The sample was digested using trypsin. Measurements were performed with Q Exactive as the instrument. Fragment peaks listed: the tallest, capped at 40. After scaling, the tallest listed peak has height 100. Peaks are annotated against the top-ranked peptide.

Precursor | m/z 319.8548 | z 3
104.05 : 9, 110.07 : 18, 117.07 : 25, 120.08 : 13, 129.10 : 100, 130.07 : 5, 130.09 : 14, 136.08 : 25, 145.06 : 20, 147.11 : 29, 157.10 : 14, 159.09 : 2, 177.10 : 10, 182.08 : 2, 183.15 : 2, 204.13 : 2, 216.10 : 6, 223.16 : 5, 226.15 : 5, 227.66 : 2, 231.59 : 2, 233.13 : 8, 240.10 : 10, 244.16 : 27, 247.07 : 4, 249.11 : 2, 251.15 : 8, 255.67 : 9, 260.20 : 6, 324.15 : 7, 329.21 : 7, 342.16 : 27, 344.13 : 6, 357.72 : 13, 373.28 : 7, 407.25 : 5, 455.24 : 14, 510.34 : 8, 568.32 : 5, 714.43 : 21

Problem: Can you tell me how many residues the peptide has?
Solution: It contains 9 residues.

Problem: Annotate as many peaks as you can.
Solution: 147.11 [y1+], 260.20 [y2+], 373.28 [y3+], 510.34 [y4+], 255.67 [y4++], 329.21 [y5++], 714.43 [y6+], 357.72 [y6++], 407.25 [y7++], 145.06 [b2+], 129.10 [y1-H2O+], 130.09 [y1-NH3+], 117.07 [a2+], 342.16 [int. GFH], 455.24 [int. GFHI], 110.07 [Imm-H], 120.08 [Imm-F]

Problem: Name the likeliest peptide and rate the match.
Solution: SGVGFHILK (prob. 99%)

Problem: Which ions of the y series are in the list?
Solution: y1, y2, y3, y4, y5, y6 and y7.

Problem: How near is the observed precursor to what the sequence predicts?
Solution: -1.9 ppm, based on a calculated m/z of 319.8554.

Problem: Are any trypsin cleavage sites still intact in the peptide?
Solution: Missed sites: 0.